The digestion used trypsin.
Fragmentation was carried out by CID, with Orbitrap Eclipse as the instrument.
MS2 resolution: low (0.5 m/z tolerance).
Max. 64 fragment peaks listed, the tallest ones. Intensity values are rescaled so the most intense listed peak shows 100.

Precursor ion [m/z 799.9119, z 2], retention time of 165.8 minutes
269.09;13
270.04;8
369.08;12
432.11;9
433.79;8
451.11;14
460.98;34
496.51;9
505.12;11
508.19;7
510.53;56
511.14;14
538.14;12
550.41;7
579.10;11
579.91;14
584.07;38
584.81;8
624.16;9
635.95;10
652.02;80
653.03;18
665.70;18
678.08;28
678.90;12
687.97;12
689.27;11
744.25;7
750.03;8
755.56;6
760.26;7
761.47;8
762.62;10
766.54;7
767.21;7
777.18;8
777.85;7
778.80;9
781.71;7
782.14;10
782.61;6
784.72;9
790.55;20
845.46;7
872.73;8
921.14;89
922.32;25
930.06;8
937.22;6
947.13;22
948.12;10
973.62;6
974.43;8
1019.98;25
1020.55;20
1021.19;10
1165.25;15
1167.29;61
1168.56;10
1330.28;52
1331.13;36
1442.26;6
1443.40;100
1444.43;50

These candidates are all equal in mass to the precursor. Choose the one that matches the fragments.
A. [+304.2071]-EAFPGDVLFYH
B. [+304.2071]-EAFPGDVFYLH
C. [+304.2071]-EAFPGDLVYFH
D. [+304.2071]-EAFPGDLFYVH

Answer: B

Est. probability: 0.99
Fragment matches: 1443.40 is b_10; 921.14 is b_6; 652.02 is b_3; 1167.29 is b_8; 1330.28 is b_9; 1444.43 is b_10 iso1; 1331.13 is b_9 iso1; 678.08 is y_5; 922.32 is b_6 iso1; 947.13 is y_8; 790.55 is prec-18^2+; 653.03 is b_3 iso1; 1165.25 is y_10; 269.09 is y_2; 678.90 is y_5 iso1; 579.10 is y_4; 505.12 is b_2; 948.12 is y_8 iso1; 432.11 is y_3; 624.16 is a_3; 433.79 is b_1